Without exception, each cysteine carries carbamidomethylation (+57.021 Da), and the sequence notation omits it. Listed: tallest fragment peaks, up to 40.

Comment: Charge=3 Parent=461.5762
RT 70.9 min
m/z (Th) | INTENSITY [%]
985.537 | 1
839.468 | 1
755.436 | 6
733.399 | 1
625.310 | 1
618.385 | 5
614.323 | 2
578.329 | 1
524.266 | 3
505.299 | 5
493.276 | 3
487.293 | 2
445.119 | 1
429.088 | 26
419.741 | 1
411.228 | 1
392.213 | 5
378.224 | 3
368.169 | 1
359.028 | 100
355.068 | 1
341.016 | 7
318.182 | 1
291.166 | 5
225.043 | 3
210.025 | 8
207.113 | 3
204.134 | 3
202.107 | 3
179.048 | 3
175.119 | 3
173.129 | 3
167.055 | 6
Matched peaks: {"y2": 204.134, "y3": 291.166, "y4": 392.213, "y5": 505.299, "y6": 618.385, "y7": 755.436, "y7²⁺": 378.224, "y5-H2O": 487.293}
Best match: YGIFM(+15.99)HLITSGK, probability 0.99
Theoretical neutral mass: 1381.7064 Da | Mass error: +0.3 ppm | Share of listed intensity explained: 15% | Bonds covered: 6 of 11 | Order not shown by the fragments: Y1-M5, G11-K12

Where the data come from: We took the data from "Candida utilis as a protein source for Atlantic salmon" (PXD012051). The sample comes from Salmo salar. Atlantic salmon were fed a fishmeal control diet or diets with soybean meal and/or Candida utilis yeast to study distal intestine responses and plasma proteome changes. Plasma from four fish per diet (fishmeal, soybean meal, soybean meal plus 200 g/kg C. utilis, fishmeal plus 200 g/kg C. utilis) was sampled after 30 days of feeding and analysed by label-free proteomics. Recorded for this sample: material: blood plasma. Digestion of the proteins employed trypsin. Spectra were acquired on Q Exactive.